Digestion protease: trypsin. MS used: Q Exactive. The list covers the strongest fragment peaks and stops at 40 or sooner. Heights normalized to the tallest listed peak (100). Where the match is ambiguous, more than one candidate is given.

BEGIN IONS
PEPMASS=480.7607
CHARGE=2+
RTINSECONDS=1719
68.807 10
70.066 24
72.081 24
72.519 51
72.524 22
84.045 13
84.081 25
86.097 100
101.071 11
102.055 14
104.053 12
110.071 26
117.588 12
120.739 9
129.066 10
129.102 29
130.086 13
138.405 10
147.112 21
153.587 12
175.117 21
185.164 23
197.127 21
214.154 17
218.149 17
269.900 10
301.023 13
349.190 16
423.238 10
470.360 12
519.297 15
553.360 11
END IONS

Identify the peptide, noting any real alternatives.
QIAEGIMAK (confidence 99%)

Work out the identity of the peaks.
y1 147.112; y2 218.149; y3 349.190; y5 519.297; y1-H2O 129.102; y1-NH3 130.086; a1 101.071; a2 214.154; Imm-E-H2O 84.045; Imm-K-NH3 84.081; Imm-L/I 86.097; Imm-E 102.055; Imm-M 104.053

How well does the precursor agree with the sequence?
The expected m/z is 480.7628, making the error -4.3 ppm.

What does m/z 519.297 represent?
At m/z 519.297 the ion is y5, which denotes the last 5 residues (GIMAK), charge 1+.